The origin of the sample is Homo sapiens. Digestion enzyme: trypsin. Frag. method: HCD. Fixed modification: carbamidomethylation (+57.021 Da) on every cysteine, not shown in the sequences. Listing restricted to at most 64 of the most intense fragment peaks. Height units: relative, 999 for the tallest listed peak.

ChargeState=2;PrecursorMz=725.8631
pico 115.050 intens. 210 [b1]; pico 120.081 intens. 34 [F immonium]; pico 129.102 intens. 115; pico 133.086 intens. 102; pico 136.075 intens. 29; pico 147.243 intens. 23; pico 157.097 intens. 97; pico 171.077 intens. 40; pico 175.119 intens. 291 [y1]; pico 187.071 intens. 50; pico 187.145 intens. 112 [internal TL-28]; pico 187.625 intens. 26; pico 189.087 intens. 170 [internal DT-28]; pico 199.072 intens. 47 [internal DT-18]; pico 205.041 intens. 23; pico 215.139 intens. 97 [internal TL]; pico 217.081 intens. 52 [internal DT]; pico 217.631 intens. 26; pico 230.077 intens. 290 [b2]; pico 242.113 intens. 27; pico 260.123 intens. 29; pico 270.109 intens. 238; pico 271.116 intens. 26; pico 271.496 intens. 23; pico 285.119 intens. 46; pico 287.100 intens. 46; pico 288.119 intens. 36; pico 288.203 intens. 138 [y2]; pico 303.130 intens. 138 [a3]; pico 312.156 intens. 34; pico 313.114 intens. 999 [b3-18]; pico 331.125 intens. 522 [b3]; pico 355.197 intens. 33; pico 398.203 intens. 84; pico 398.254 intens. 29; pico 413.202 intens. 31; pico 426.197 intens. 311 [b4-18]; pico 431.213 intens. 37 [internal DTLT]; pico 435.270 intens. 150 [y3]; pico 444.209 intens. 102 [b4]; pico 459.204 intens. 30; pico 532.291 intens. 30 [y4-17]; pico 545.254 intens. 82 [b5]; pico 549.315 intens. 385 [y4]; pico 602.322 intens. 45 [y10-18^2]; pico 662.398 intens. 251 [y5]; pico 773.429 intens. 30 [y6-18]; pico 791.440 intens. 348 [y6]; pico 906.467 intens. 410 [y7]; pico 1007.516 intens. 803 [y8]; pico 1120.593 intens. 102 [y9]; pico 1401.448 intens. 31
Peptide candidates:
1. (carb)-ADTLTDEINFLR: firm
Mods: carbamylation on the N-terminus
Chemical formula: C62H99N17O23
Monoisotopic mass: 1449.7100 Da
Neutral mass: 1449.712 Da